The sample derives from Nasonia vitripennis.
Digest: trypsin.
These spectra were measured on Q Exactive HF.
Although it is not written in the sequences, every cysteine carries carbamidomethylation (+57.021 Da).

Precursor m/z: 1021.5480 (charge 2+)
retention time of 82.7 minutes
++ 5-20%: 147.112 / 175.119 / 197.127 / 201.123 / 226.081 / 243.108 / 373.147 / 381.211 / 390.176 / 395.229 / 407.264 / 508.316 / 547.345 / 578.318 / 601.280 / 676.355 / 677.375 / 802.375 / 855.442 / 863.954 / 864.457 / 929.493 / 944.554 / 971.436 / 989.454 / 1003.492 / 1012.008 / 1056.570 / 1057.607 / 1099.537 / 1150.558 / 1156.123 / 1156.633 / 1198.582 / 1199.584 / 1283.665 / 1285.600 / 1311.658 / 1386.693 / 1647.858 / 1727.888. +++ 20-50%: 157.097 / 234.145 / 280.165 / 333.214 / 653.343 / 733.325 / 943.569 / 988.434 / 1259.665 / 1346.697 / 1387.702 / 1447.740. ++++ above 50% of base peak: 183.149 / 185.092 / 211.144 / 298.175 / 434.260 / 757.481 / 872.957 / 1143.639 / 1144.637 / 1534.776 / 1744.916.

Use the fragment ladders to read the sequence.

At charge 2+, a precursor m/z of 1021.5480 gives a neutral mass of 2041.081 Da.

y-ion ladder, read starting at the C-terminus, from H2O plus a proton (19.018):
y1 147.112: +128.094 = K
y2 234.145: +87.033 = S
y3 333.214: +99.069 = V
y4 434.260: +101.046 = T
y5 547.345: +113.085 = L/I
y7 757.481: +210.136 = tentatively L/I + P, order unknown
y8 943.569: +186.088 = W
y9 1057.607: +114.038 = N
y10 1144.637: +87.030 = S
y11 1259.665: +115.028 = D
y12 1346.697: +87.032 = S
y13 1447.740: +101.043 = T
y14 1534.776: +87.036 = S
y15 1647.858: +113.082 = L/I
y16 1744.916: +97.058 = P
Remaining mass between the last y ion and MH+: 297.17 = a gap that this step does not resolve

b ladder (N-terminus first), start = proton (1.007):
b2 185.092: +184.085 = tentatively P + S, order unknown
b3 298.175: +113.083 = L/I
b4 395.229: +97.054 = P
b5 508.316: +113.087 = L/I
b(n) 1099.537: +591.221 = a gap that this step does not resolve
b(n) 1285.600: +186.063 = W

The steps fix <184.085>LPLSTSDSNW<210.136>LTVSK, where a mass stands for residues that they leave open. I and L are not distinguished.

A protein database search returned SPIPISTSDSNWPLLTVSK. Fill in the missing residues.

Gap 184.085 -> SP (184.085)
Gap 210.136 -> PL (210.137)
Peptide mass: 2041.073 Da (calculated).

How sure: confident, 99%
Matched peaks:
ion	m/z
y7+	757.481
y16+	1744.916
y16++	872.957
y14+	1534.776
internal-PI-CO	183.149
b3+	298.175
b2+	185.092
y10+	1144.637
y4+	434.260
internal-PI	211.144
y12+	1346.697
y2+	234.145
a2+	157.097
y13+	1447.740
y8+	943.569
y11+	1259.665
y3+	333.214
b3-H2O+	280.165
y1+	147.112
y5+	547.345
internal-PISTSD	601.280
b12+	1285.600
y16-H2O++ 13C	864.457
y9+	1057.607
b4+	395.229
b5+	508.316
y15+	1647.858
internal-IS	201.123
y16-H2O++	863.954
y17++	929.493
b11+	1099.537
y16-NH3+	1727.888